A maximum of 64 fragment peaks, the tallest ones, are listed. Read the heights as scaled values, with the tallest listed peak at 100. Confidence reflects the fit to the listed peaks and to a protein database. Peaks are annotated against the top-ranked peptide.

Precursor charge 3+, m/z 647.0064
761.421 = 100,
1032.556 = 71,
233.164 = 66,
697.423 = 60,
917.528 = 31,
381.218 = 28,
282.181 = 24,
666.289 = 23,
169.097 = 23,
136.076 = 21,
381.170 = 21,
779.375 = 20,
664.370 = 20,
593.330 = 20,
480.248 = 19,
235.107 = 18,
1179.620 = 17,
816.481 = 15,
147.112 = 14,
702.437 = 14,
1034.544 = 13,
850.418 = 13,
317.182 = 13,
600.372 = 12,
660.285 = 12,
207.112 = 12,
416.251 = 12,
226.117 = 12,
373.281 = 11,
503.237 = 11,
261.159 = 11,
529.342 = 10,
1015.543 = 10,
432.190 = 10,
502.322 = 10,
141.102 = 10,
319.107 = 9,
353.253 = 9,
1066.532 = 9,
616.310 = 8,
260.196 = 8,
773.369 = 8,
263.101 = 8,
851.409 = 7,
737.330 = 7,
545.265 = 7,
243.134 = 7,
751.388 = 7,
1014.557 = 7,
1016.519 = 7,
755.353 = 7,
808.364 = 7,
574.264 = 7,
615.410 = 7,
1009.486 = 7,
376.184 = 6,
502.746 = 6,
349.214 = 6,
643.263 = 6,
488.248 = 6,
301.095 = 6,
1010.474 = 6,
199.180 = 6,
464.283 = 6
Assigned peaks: 147.11 = y1, 480.25 = y4, 593.33 = y5, 664.37 = y6, 761.42 = y7, 381.22 = y7^2, 235.11 = b2, 666.29 = b6, 779.38 = b7, 850.42 = b8, 317.18 = y3-CH4SO, 416.25 = y4-CH4SO, 600.37 = y6-CH4SO, 697.42 = y7-CH4SO, 349.21 = y7-CH4SO^2, 207.11 = a2, 282.18 = PAL internal, 301.10 = C(+57.02)SA-H2O internal, 319.11 = C(+57.02)SA internal, 432.19 = AIC(+57.02)S internal, 136.08 = Y immonium
Possible sequences:
- YAIC(+57.02)SAIAATGVPALVM(+15.99)SK (99%)
Molecular formula: C85H143N21O26S2 | Monoisotopic mass: 1937.9955 Da | Precursor error: +1.0 ppm | Matched intensity: 46% | Bond coverage: 9 of 18 | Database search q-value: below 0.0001 | Observed mass: 1937.997 Da | Order not fixed by the main ion series: Y1-A2, I3-A6, A9-V12, V16-S18
Probable co-eluting peptide: LFDTNSLELIK, 2+, precursor 646.86. Ions: 260.20 = y2, 261.16 = b2, 373.28 = y3, 376.18 = b3, 502.32 = y4, 615.41 = y5, 702.44 = y6, 816.48 = y7, 917.53 = y8, 1032.56 = y9, 1179.62 = y10

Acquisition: The analysed material came from Mytilus edulis. Recorded for this sample: material: digestive gland mitochondria; extract: phosphoprotein enrichment; treatment: normoxic control. Proteins were subjected to digestion with trypsin. MS/MS acquired on Q Exactive.